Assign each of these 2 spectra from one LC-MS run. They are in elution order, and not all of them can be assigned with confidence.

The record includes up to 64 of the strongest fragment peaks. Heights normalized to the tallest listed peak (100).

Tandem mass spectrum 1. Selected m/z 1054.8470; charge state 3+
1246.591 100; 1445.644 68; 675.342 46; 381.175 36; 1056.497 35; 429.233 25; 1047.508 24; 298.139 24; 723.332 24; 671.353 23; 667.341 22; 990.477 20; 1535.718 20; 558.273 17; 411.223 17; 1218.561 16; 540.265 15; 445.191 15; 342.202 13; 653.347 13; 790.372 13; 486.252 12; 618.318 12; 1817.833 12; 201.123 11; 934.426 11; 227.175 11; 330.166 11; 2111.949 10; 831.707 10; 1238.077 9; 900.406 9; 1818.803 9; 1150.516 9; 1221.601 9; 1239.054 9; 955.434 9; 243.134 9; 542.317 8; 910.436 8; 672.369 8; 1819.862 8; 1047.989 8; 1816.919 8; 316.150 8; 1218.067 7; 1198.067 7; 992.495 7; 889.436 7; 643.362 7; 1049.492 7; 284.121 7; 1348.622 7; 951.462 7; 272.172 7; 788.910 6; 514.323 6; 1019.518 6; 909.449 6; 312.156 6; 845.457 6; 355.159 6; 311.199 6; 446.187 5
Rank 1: LLDSLEPPGEPGPSTNIPENDTVDGREE(+57.02)K 40%; alternatively LLDSLEPPGEPGPSTNIPENDTVDGRE(+57.02)EK 30%; alternatively another sequence or form 30%
Fragment matches, assuming the first: 618.318 = y4 | 675.342 = y5 | 790.372 = y6 | 889.436 = y7 | 990.477 = y8 | 1348.622 = y11 | 1445.644 = y12 | 723.332 = y12^2 | 2111.949 = y19 | 1056.497 = y19^2 | 1198.067 = y22^2 | 1246.591 = y23^2 | 227.175 = b2 | 342.202 = b3 | 429.233 = b4 | 542.317 = b5 | 671.353 = b6 | 316.150 = y2-NH3 | 445.191 = y3-NH3 | 1047.508 = y19-H2O^2 | 1047.989 = y19-NH3^2 | 1238.077 = y23-NH3^2 | 411.223 = b4-H2O | 653.347 = b6-H2O | 514.323 = a5 | 643.362 = a6 | 201.123 = int. SL | 243.134 = int. LE | 284.121 = int. PGE | 312.156 = int. SLE-H2O | 330.166 = int. SLE | 381.175 = int. EPPG

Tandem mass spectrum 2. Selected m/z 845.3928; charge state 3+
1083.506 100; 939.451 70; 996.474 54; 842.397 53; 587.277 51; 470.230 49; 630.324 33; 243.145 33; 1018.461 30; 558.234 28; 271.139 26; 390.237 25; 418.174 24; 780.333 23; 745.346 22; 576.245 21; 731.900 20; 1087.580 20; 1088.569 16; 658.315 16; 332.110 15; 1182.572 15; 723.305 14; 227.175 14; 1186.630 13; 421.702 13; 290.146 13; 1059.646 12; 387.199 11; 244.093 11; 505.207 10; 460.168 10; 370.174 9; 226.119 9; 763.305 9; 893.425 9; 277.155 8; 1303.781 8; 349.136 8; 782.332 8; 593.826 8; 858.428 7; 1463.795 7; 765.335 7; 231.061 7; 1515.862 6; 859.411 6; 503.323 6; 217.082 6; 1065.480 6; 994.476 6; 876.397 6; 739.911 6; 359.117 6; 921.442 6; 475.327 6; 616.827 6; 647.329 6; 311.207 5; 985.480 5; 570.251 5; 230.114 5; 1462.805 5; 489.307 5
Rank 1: (+57.02)-NVM(+15.99)SAFGLTDDQVSGPPSAPAEDR 75%; alternatively another sequence or form 25%
Fragment matches: 290.146 = y2 | 587.277 = y5 | 658.315 = y6 | 745.346 = y7 | 842.397 = y8 | 421.702 = y8^2 | 939.451 = y9 | 470.230 = y9^2 | 996.474 = y10 | 1083.506 = y11 | 1182.572 = y12 | 271.139 = b2 | 418.174 = b3 | 505.207 = b4 | 576.245 = b5 | 723.305 = b6 | 780.333 = b7 | 893.425 = b8 | 570.251 = y5-NH3 | 921.442 = y9-H2O | 558.234 = b5-H2O | 763.305 = b7-NH3 | 876.397 = b8-NH3 | 243.145 = a2 | 217.082 = int. TD | 231.061 = int. DD | 244.093 = int. DQ | 332.110 = int. TDD | 359.117 = int. DDQ | 460.168 = int. TDDQ

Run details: The sample under study is from Homo sapiens. HEK293T cells stably expressing HER2, HA-tagged CB2R, or both, and wild-type cells, were used in co-immunoprecipitation proteomics to find proteins that interact with each receptor alone or with the HER2-CB2R heterodimer. The work belongs to a study of how CB2R loss drives trastuzumab resistance in HER2+ breast cancer. The sample: strain: HEK293T; material: cells; genotype: wild type. Protease used: trypsin. Instrument = Q Exactive; fragmentation = HCD.